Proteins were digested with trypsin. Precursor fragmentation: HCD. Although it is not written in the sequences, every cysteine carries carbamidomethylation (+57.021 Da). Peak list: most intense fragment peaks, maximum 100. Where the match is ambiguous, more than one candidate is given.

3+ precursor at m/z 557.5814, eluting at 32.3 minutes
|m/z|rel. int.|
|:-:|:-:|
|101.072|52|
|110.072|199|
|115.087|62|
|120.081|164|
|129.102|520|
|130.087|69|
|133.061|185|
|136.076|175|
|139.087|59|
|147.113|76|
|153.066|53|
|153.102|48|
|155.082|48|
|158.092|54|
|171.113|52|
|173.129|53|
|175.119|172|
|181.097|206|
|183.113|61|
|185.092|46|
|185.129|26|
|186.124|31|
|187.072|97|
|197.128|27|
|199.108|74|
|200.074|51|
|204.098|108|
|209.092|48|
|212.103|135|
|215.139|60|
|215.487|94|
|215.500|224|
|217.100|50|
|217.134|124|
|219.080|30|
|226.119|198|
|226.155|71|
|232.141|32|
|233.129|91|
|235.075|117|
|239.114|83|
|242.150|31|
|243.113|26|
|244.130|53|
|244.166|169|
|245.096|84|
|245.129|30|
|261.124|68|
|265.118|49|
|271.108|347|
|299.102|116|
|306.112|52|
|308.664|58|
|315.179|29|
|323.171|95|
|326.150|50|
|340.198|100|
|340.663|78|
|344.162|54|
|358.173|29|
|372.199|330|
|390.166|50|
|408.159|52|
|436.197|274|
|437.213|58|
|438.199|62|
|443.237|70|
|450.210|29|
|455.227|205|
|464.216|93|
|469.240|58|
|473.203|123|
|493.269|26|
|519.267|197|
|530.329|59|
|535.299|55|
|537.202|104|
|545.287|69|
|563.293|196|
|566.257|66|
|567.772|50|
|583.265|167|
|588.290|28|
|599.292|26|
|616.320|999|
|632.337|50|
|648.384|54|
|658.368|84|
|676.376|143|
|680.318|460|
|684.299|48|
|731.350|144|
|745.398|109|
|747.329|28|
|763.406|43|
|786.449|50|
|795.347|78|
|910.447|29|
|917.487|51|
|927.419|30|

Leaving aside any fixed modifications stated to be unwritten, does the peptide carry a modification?
Yes, namely oxidation on M1 and oxidation on M13.

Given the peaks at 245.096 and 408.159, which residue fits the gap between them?
With a residue mass of 163.063, tyrosine (Y) matches the gap of 163.063.

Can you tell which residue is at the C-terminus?
It is arginine (R).

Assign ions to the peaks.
[(175.119, "y1 +R"), (436.197, "y4 +GGM(ox)"), (583.265, "y5 +F"), (680.318, "y6 +P"), (340.663, "y6^2"), (795.347, "y7 +D"), (567.772, "y10^2 +PNK"), (245.096, "b2 +M(ox)P"), (408.159, "b3 +Y"), (537.202, "b4 +E"), (158.092, "y1-17"), (153.066, "y2-17^2"), (315.179, "y3-64"), (372.199, "y4-64"), (519.267, "y5-64"), (616.320, "y6-64"), (308.664, "y6-64^2"), (731.350, "y7-64"), (181.097, "b2-64"), (344.162, "b3-64"), (473.203, "b4-64"), (684.299, "b6-64"), (927.419, "b8-64"), (217.100, "a2"), (120.081, "Imm-F"), (136.076, "Imm-Y")]

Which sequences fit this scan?
M(ox)PYEPNKDPFGGM(ox)R
Certainty: 99%

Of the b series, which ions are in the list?
b2, b3 and b4.

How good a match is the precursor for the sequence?
Error in ppm: -0.3 (calculated m/z 557.5816).

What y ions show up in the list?
y1, y4, y5, y6, y7 and y10.

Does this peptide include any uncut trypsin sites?
1, after K7.